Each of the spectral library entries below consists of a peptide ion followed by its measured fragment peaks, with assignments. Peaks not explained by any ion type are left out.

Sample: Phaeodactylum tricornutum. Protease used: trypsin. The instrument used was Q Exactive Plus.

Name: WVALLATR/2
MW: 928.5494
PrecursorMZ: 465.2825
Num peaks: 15
72.0813 26 immonium V
74.0605 8 immonium T
86.0967 100 immonium L/I
158.0921 4 y1-NH3
159.0910 19 immonium W
175.1184 26 y1
199.1798 29 int. LL-CO
227.1746 6 int. LL
258.1597 27 a2
286.1534 6 b2
347.2030 4 y3
460.2862 6 y4
573.3705 9 y5
644.4064 36 y6
743.4733 9 y7
How sure: 0.99